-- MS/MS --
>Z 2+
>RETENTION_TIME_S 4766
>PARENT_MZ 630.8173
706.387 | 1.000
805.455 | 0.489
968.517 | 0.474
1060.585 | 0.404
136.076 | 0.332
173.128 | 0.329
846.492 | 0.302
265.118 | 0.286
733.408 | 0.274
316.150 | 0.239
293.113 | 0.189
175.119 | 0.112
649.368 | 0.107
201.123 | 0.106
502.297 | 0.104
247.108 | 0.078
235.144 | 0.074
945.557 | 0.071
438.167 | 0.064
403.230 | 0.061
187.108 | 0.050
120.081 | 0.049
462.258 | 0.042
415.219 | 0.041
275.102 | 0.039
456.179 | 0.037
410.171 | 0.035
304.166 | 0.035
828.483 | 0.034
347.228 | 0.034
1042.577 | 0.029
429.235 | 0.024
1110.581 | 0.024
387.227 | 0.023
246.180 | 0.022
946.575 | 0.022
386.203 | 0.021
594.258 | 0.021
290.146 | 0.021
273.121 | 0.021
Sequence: EYYVGFVIDR
Certainty: 99%
Close rivals: none
PTMs: none; Formula: C60H85N13O17; Calculated monoisotopic mass: 1259.6186 Da; Error: +1.1 ppm; Share of listed intensity explained: 61%; Protein's organism: Staphylococcus aureus; Measured neutral mass: 1259.620 Da
Peaks accounted for:
| m/z | ion |
|---|---|
| 706.387 | y6 |
| 805.455 | y7 |
| 968.517 | y8 |
| 136.076 | immonium Y |
| 265.118 | a2 |
| 293.113 | b2 |
| 175.119 | y1 |
| 649.368 | y5 |
| 502.297 | y4 |
| 438.167 | b3-18 |
| 403.230 | y3 |
| 120.081 | immonium F |
| 275.102 | b2-18 |
| 456.179 | b3 |
| 304.166 | VGF internal |
| 386.203 | y3-17 |
| 594.258 | b5-18 |
| 290.146 | y2 |
| 273.121 | y2-17 |

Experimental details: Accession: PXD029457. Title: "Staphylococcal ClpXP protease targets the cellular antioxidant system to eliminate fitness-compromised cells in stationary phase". The sample was sourced from Staphylococcus aureus. The proteins were cleaved with trypsin. Measurements were performed with Orbitrap Fusion Lumos as the instrument.